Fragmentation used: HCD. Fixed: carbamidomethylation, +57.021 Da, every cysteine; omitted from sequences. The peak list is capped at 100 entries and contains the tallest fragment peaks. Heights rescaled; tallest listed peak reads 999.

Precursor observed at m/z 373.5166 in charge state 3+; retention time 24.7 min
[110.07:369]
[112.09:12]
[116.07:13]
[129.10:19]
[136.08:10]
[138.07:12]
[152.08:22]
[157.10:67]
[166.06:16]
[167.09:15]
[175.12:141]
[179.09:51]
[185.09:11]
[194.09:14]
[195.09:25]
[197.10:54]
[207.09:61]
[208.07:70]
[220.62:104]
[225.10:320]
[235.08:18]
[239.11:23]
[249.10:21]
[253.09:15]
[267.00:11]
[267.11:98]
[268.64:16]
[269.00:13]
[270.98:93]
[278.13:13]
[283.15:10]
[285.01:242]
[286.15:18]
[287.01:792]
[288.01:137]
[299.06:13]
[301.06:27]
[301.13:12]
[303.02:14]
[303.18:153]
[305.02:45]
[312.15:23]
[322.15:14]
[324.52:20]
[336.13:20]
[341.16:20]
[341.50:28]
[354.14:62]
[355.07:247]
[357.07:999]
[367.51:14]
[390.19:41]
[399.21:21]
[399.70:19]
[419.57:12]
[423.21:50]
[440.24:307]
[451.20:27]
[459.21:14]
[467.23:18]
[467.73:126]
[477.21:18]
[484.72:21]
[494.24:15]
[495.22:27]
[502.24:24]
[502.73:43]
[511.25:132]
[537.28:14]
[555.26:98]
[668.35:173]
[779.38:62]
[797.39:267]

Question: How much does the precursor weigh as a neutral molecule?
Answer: Mass (neutral) 1117.528 Da, computed as (m/z − 1.00728) × 3.

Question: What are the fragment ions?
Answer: {"110.07": "Imm-H", "440.24": "y3", "797.39": "y6", "668.35": "y5", "303.18": "y2", "175.12": "y1", "511.25": "y8(2+)", "467.73": "y7(2+)", "220.62": "y3(2+)", "555.26": "y4", "157.10": "a2", "354.14": "SHE internal", "779.38": "y6-H2O", "423.21": "y3-NH3", "502.73": "y8-NH3(2+)", "390.19": "y6-H2O(2+)", "451.20": "b4", "502.24": "y8-H2O(2+)", "312.15": "y7(3+)", "341.16": "y8(3+)", "336.13": "SHE-H2O internal", "467.23": "SHEL internal", "286.15": "y2-NH3", "494.24": "LDHQ internal", "367.51": "prec-H2O(3+)", "322.15": "b3", "459.21": "y7-NH3(2+)", "278.13": "y4(2+)", "112.09": "Imm-R-NH3", "185.09": "b2"}

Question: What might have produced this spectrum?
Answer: PSHELDHQR, secure, 99%